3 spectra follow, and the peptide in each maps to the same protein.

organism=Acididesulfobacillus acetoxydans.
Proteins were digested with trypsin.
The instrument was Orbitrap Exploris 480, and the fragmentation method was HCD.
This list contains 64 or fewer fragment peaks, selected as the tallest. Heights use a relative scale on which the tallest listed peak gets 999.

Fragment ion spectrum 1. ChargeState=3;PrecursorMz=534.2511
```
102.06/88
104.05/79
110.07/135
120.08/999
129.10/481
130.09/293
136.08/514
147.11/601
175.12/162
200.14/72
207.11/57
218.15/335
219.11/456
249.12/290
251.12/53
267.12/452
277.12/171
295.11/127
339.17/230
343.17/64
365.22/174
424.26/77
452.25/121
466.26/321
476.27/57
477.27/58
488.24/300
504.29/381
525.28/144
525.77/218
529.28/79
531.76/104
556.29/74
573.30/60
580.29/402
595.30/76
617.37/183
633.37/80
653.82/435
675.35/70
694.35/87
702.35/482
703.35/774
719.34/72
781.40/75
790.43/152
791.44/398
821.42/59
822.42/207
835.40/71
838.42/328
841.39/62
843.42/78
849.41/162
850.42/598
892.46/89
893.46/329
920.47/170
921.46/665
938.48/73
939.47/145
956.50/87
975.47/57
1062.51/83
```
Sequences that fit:
1. YMFPSHGSVEPGHR, almost certain, 99%
Fragment annotation: E immonium 102.06 | M immonium 104.05 | H immonium 110.07 | F immonium 120.08 | Y immonium 136.08 | y1 175.12 | a2 267.12 | b2 295.11 | y4 466.26 | y9++ 488.24 | y10++ 531.76 | y11++ 580.29 | y5 595.30 | y12++ 653.82 | y13++ 719.34 | y7 781.40 | y8 838.42 | y9 975.47 | y10 1062.51

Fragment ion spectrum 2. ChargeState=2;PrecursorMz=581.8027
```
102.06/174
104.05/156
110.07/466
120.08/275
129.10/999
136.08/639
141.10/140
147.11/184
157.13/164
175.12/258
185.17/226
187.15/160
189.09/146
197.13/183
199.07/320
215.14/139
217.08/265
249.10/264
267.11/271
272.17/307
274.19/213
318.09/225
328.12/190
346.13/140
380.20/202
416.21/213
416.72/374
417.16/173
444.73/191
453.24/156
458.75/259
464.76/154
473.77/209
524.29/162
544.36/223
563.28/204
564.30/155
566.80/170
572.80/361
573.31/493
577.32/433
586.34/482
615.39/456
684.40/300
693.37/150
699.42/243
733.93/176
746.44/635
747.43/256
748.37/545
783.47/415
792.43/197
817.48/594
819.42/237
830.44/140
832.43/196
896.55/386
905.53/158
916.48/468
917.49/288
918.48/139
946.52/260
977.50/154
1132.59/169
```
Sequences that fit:
1. DTEAMAQIRK, almost certain, 99%
Fragment annotation: E immonium 102.06 | M immonium 104.05 | y1-H2O 129.10 | y1 147.11 | a2 189.09 | b2-H2O 199.07 | b2 217.08 | b3-H2O 328.12 | b3 346.13 | b4 417.16 | y8-H2O++ 464.76 | y8++ 473.77 | y9++ 524.29 | y4 544.36 | p-H2O++ 572.80 | p-H2O++ isotope 573.31 | y5 615.39 | y6 746.44 | y7 817.48 | y8 946.52

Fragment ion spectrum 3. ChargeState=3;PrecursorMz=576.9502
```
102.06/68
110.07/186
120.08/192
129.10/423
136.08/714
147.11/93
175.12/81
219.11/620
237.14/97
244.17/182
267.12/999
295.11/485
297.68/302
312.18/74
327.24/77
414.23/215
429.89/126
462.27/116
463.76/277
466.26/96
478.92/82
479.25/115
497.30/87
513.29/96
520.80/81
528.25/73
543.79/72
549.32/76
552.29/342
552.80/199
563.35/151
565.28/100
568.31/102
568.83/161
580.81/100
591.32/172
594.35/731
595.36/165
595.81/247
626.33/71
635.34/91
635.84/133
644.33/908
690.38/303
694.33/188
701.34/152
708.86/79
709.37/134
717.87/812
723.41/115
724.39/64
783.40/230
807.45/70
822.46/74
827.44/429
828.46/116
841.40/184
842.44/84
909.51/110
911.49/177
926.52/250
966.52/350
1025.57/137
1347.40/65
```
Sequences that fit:
1. YMFPSHGSVEPGHRK, almost certain, 99%
Fragment annotation: E immonium 102.06 | H immonium 110.07 | F immonium 120.08 | y1-H2O 129.10 | Y immonium 136.08 | y1 147.11 | a2 267.12 | b2 295.11 | y5++ 297.68 | y12+++ 429.89 | y4 497.30 | y10-NH3++ 543.79 | y10++ 552.29 | y5 594.35 | y11++ 595.81 | y12-H2O++ 635.34 | y12-H2O++ isotope 635.84 | y12++ 644.33 | y13-H2O++ 708.86 | y13-NH3++ 709.37 | y13++ 717.87 | y6 723.41 | y14++ 783.40 | y7 822.46 | y8 909.51 | y9 966.52

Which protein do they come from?
Nicotinate-nucleotide--dimethylbenzimidazole phosphoribosyltransferase (cobT, A0A8S0XBY8).

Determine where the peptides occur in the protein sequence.
DTEAMAQIRK (26-35), YMFPSHGSVEPGHR (295-308), YMFPSHGSVEPGHRK (295-309).

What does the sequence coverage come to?
7% coverage, from 25 of 362 residues.